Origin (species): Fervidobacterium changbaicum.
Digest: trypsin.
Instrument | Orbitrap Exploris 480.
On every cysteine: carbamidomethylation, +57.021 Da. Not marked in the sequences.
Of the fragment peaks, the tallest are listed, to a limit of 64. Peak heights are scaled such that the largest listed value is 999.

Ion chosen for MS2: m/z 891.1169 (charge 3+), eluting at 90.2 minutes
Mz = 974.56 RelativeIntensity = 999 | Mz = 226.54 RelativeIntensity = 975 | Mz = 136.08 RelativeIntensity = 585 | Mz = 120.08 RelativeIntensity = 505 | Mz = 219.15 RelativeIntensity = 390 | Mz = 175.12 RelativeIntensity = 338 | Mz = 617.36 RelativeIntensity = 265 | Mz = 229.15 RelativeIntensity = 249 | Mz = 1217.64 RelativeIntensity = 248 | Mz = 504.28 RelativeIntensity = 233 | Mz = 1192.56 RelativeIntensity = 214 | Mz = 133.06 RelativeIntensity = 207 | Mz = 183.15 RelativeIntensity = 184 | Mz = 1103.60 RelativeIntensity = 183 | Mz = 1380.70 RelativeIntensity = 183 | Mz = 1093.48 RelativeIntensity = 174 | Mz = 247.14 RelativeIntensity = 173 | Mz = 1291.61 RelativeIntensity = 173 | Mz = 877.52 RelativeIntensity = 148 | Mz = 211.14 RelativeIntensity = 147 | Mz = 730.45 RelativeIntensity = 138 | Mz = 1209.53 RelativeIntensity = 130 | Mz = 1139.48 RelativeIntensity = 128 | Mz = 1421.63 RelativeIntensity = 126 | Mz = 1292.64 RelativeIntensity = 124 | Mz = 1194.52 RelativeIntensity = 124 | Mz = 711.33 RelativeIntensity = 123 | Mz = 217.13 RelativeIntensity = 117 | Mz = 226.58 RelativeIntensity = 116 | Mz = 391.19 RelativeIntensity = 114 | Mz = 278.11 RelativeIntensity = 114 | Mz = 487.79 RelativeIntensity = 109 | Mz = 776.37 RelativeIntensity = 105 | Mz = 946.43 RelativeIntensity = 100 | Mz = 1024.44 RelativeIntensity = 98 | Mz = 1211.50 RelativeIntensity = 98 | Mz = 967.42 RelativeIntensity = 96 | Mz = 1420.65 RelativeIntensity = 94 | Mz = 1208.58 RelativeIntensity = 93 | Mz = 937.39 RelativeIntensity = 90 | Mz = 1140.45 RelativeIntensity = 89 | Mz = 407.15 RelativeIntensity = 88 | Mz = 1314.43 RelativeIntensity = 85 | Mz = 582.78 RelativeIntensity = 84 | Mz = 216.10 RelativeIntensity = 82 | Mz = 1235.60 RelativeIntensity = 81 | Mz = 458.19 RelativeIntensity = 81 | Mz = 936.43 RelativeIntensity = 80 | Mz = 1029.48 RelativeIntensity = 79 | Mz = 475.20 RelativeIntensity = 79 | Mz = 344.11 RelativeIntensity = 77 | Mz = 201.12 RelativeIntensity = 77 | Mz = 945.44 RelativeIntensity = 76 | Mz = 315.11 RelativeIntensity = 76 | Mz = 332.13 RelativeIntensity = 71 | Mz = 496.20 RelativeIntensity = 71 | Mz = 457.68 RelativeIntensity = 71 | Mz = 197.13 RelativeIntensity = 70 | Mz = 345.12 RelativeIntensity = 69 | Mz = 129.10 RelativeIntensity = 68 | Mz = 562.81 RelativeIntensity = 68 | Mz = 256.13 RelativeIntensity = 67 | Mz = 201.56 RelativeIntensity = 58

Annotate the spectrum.
175.12: y1, 391.19: y3, 504.28: y4, 617.36: y5, 730.45: y6, 877.52: y7, 974.56: y8, 487.79: y8^2, 1103.60: y9, 1217.64: y10, 1380.70: y11, 247.14: b2, 1093.48: b9, 1192.56: b10, 1291.61: b11, 946.43: b8-18, 1029.48: b9-64, 776.37: b13-17^2, 219.15: a2, 201.12: internal VT, 278.11: internal YN, 407.15: internal YNE, 120.08: imm F, 136.08: imm Y

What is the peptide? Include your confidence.
FVTDPEKM(+15.99)EVVYNEPFILITDR
Confidence: 99%
Alternatives: n/a

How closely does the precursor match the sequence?
The mass error is +1.4 ppm, as the calculated m/z is 891.1156.

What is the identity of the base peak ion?
m/z 974.56 is identified as y8, representing the last 8 residues (PFILITDR), charge 1+.